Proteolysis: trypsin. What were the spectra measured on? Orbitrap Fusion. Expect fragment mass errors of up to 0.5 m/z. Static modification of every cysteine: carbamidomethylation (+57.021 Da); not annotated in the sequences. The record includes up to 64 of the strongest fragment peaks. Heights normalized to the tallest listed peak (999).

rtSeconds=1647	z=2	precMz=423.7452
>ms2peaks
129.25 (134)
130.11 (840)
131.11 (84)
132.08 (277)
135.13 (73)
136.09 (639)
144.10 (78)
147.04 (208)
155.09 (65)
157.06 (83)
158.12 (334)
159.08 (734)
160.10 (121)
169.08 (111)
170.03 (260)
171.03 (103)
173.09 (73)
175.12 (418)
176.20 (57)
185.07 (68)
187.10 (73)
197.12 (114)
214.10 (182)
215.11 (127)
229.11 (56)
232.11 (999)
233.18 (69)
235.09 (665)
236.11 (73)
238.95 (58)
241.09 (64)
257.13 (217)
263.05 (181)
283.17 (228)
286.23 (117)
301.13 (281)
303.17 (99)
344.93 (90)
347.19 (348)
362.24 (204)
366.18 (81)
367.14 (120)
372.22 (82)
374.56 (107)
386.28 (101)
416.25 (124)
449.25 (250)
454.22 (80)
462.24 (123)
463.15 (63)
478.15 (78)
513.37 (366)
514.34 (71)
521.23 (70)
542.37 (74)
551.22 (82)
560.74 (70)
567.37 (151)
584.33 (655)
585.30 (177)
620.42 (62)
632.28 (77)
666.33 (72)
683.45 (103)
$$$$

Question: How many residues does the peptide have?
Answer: Length: 7 residues.

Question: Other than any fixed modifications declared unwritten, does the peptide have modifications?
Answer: No.

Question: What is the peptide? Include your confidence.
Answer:
#1 YVAPIQR, 0.99

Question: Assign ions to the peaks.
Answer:
mz,ion
175.12,y1 +R
303.17,y2 +Q
416.25,y3 +I
513.37,y4 +P
257.13,y4++
584.33,y5 +A
683.45,y6 +V
263.05,b2 +YV
157.06,y1-H2O
158.12,y1-NH3
666.33,y6-NH3
235.09,a2
514.34,y4 M+1
585.30,y5 M+1

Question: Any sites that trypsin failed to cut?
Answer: None were missed.

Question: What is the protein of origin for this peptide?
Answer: Isochorismatase hydrolase (MSMEG_4379, A0R0G6), residues 83 to 89; the same sequence is also encoded elsewhere (other genes: 1).

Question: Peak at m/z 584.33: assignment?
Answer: It is y5 at m/z 584.33: the last 5 residues (APIQR), charge 1+.